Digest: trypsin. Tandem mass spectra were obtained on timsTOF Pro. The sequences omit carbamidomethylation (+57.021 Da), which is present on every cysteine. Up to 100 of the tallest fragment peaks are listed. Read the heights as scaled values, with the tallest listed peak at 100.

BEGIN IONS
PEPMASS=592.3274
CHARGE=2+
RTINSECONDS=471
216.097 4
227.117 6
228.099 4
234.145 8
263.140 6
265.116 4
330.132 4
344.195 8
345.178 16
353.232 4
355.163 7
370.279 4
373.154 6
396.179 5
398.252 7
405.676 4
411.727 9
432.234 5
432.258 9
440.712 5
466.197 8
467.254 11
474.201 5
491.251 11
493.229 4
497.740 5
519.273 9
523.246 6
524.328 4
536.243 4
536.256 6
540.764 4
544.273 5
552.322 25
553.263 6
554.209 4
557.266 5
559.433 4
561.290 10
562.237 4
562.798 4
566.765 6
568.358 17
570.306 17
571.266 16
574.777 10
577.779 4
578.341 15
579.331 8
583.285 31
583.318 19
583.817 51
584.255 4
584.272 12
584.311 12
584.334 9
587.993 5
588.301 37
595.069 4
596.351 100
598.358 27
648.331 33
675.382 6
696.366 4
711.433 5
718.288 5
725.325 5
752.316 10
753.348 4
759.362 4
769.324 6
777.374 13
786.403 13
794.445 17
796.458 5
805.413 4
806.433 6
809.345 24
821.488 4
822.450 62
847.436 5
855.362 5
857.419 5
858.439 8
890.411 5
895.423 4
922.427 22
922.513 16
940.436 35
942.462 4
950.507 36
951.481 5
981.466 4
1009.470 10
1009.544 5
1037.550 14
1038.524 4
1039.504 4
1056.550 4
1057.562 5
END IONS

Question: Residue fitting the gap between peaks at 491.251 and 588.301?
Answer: The step is 97.050; proline (P) has residue mass 97.053 and matches it.

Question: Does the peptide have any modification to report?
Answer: The answer is no.

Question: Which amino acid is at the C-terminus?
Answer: K, that is, lysine.

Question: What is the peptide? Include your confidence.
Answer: RGLAPTPEQSK
Probability correct: 0.99
Close rivals: none

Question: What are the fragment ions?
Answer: 234.145: y2 +SK, 491.251: y4 +EQ, 588.301: y5 +P, 345.178: y6^2 +T, 786.403: y7 +P, 398.252: b4, 596.351: b6 +PT, 822.450: b8 +PE, 411.727: b8^2, 950.507: b9 +Q, 1037.550: b10 +S, 519.273: b10^2, 344.195: y3-H2O, 571.266: y5-NH3, 1009.544: y10-H2O, 578.341: b6-H2O, 579.331: b6-NH3, 805.413: b8-NH3, 568.358: a6, 922.513: a9, 583.318: precursor-H2O^2, 583.817: precursor-NH3^2, 216.097: int. QS, 355.163: int. PEQ, 553.263: int. PTPEQ
Likely interfering peptide: SRYESEGLSR/2 at m/z 592.29, with 432.258: y4, 648.331: y6, 777.374: y7, 809.345: b7, 922.427: b8, 940.436: y8